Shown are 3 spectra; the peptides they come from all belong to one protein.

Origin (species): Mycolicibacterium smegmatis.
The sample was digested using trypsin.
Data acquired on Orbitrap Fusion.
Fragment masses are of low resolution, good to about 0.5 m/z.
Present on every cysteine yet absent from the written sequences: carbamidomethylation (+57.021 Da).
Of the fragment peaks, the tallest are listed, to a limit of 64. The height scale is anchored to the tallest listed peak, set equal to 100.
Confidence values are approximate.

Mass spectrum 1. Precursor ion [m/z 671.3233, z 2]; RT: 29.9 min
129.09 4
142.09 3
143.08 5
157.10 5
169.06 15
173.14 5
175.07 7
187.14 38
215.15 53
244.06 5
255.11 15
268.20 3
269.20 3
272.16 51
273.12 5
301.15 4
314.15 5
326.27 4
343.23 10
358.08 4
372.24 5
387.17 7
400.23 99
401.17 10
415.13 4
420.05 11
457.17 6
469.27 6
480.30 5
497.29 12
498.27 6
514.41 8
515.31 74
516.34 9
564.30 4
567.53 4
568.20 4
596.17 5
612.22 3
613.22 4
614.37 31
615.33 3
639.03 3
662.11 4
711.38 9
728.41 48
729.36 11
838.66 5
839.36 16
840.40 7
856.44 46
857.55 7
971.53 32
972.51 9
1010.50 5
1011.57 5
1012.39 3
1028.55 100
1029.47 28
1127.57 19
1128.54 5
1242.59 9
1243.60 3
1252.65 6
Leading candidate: VDVGDQNVDGAPR
Reliability: very strong, 99%
Ions assigned: 175.07 (y1 +R) | 272.16 (y2 +P) | 343.23 (y3 +A) | 400.23 (y4 +G) | 515.31 (y5 +D) | 614.37 (y6 +V) | 728.41 (y7 +N) | 856.44 (y8 +Q) | 971.53 (y9 +D) | 1028.55 (y10 +G) | 1127.57 (y11 +V) | 564.30 (y11++) | 1242.59 (y12 +D) | 215.15 (b2 +VD) | 314.15 (b3 +V) | 157.10 (y1-H2O) | 255.11 (y2-NH3) | 326.27 (y3-NH3) | 497.29 (y5-H2O) | 839.36 (y8-NH3) | 420.05 (y8-H2O++) | 1010.50 (y10-H2O) | 1011.57 (y10-NH3) | 469.27 (b5-NH3) | 187.14 (a2) | 711.38 (y7-NH3 or b7-NH3) | 401.17 (y4 13C) | 516.34 (y5 13C) | 615.33 (y6 13C) | 729.36 (y7 13C) | 840.40 (y8-NH3 13C) | 857.55 (y8 13C) | 972.51 (y9 13C) | 1012.39 (y10-NH3 13C) | 1029.47 (y10 13C) | 1128.54 (y11 13C) | 1243.60 (y12 13C)

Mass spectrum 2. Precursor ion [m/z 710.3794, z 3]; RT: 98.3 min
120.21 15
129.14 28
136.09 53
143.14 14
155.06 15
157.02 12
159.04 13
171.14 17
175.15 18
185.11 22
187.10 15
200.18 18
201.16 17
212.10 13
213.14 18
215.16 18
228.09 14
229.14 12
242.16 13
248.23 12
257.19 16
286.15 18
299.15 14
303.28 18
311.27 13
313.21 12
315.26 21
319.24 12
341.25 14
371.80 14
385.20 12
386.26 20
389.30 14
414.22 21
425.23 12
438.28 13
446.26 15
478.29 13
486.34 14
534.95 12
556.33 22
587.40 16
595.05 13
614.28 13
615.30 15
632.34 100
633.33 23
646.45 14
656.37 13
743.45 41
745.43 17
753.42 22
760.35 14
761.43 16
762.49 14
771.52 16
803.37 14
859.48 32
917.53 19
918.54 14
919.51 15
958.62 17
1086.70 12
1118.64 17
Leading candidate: GAADVALFGIQQVVQPTDATK
Reliability: very strong, 99%
Ions assigned: 248.23 (y2 +TK) | 319.24 (y3 +A) | 632.34 (y6 +PTD) | 760.35 (y7 +Q) | 859.48 (y8 +V) | 958.62 (y9 +V) | 1086.70 (y10 +Q) | 129.14 (b2 +GA) | 200.18 (b3 +A) | 315.26 (b4 +D) | 414.22 (b5 +V) | 745.43 (b8 +ALF) | 615.30 (y6-NH3) | 743.45 (y7-NH3) | 386.26 (a5) | 120.21 (immonium F) | 633.33 (y6 13C)

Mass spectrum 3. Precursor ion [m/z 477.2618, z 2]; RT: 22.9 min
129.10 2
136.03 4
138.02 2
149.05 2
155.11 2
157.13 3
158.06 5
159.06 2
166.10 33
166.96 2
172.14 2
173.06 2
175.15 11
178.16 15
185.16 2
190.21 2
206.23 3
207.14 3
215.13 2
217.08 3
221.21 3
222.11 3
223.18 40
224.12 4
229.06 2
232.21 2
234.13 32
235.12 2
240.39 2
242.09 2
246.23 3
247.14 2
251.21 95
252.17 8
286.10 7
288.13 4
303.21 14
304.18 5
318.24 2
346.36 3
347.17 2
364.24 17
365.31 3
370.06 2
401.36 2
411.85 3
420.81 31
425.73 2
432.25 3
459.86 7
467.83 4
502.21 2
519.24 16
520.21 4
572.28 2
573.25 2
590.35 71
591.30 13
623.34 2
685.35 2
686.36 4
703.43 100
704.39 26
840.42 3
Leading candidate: LHLASEAGR
Reliability: very strong, 99%
Ions assigned: 175.15 (y1 +R) | 232.21 (y2 +G) | 303.21 (y3 +A) | 432.25 (y4 +E) | 519.24 (y5 +S) | 590.35 (y6 +A) | 703.43 (y7 +L) | 840.42 (y8 +H) | 420.81 (y8++) | 251.21 (b2 +LH) | 364.24 (b3 +L) | 157.13 (y1-H2O) | 215.13 (y2-NH3) | 502.21 (y5-NH3) | 572.28 (y6-H2O) | 573.25 (y6-NH3) | 685.35 (y7-H2O) | 686.36 (y7-NH3) | 223.18 (a2) | 365.31 (b3 13C) | 520.21 (y5 13C) | 591.30 (y6 13C)

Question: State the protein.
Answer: Phenylalanine--tRNA ligase beta subunit (pheT, I7G3K9).

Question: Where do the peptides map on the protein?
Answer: VDVGDQNVDGAPR (73-85), LHLASEAGR (361-369), GAADVALFGIQQVVQPTDATK (581-601).

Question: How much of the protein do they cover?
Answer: 43 of 832 residues covered (5%).